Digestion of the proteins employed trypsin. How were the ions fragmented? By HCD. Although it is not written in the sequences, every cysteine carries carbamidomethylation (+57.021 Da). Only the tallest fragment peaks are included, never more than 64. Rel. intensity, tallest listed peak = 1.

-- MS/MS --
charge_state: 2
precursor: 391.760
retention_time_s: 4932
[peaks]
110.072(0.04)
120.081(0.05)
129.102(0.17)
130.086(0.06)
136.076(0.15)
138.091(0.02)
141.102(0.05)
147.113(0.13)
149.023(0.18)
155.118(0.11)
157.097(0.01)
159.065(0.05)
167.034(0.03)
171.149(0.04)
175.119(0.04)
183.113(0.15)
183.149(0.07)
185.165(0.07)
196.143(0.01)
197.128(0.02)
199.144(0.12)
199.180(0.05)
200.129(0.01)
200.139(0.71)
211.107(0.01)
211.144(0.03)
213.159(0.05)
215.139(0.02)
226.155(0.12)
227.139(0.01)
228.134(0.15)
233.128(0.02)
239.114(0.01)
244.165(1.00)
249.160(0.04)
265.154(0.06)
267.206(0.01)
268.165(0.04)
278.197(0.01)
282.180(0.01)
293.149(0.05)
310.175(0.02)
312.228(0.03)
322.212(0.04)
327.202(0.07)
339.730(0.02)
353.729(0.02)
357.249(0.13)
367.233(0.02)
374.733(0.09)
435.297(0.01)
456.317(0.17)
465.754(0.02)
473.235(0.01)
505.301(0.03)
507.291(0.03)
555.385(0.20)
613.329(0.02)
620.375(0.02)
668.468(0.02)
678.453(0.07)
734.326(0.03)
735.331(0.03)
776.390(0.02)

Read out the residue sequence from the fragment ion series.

The precursor is at m/z 391.760, its charge is 2+, and its neutral mass is 781.505 Da.

Reading the y ions from the C-terminus, with water plus a proton (19.018) as the start:
y1 147.113: +128.095 = K
y2 244.165: +97.052 = P
y3 357.249: +113.084 = L/I
y4 456.317: +99.068 = V
y5 555.385: +99.068 = V
y6 668.468: +113.083 = L/I
From the final y ion to the whole peptide (MH+): 114.04 = N

b series, read from the N-terminus, starting from a proton (1.007):
b2 228.134: +227.127 = a gap, perhaps A + R, or L/I + N, or Q + V
b3 327.202: +99.068 = V

The matched sequence, NLVVIPK, has a theoretical mass of 781.506 Da. Note that the steps do not separate L from I.

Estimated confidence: 99%
Annotation: y2 (244.165) | a2 (200.139) | y5 (555.385) | y4 (456.317) | y1-H2O (129.102) | b2 (228.134) | y1 (147.113) | y3 (357.249) | y2-H2O (226.155) | internal VV (199.144) | b3 (327.202) | internal LV-CO (185.165) | internal IP-CO (183.149) | y1-NH3 (130.086) | internal LV (213.159) | internal VV-CO (171.149) | internal LVV (312.228) | internal IP (211.144) | b3-NH3 (310.175) | y6 (668.468) | b2-NH3 (211.107) | y2-NH3 (227.139) | y5++ (278.197)